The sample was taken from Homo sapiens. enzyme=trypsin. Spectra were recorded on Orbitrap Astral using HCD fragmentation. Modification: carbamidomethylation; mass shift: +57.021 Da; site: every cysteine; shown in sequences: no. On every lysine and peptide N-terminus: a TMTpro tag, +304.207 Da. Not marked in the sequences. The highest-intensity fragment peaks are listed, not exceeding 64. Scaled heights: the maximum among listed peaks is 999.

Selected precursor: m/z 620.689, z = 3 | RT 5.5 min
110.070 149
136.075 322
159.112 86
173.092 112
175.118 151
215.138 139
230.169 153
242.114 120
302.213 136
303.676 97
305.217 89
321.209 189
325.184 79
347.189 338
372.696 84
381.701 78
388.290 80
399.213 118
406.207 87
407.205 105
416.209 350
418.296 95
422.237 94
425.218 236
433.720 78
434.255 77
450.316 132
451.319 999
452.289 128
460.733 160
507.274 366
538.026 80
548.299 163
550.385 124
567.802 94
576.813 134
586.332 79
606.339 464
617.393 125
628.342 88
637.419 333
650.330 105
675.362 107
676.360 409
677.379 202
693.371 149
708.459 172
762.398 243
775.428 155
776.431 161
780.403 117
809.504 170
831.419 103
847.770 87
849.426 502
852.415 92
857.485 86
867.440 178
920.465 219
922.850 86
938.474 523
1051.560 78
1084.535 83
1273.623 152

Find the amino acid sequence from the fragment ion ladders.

Precursor m/z = 620.689, charge = 3+, neutral mass = 1859.045 Da.

Here is the y series, read from the C-terminus and starting from water plus a proton (19.018):
y1 451.319: +432.301 = K(+304.21)
y2 550.385: +99.066 = V
y3 637.419: +87.034 = S
y4 708.459: +71.040 = A
y5 809.504: +101.045 = T
Step from the final y ion to the whole peptide (MH+): 1050.55 = a gap (residues unknown)

From a start of one proton (1.007), the b ions read from the N-terminal end:
b2 507.274: +506.267 = a gap, perhaps A + M, or D + S, after taking off the terminal +304.21
b3 606.339: +99.065 = V
b4 693.371: +87.032 = S
b5 780.403: +87.032 = S
b6 867.440: +87.037 = S
b7 938.474: +71.034 = A
b8 1051.560: +113.086 = L/I

These steps get as far as [506.267]VSSSALTASVK, leaving the gaps open. L stands for leucine or isoleucine, which have the same mass.

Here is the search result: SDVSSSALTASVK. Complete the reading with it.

The gap of 506.267 is [+304.2071]-SD, calculated 506.266.
Whole peptide: calculated 1859.050 Da, measured 1859.045.

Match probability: 99%
What each peak is: [(173.09, "int TA"), (215.14, "int LT"), (451.32, "y1"), (507.27, "b2"), (550.39, "y2"), (606.34, "b3"), (637.42, "y3"), (675.36, "b4-H2O"), (693.37, "b4"), (708.46, "y4"), (762.40, "b5-H2O"), (780.40, "b5"), (809.50, "y5"), (849.43, "b6-H2O"), (867.44, "b6"), (920.47, "b7-H2O"), (938.47, "b7"), (1051.56, "b8")]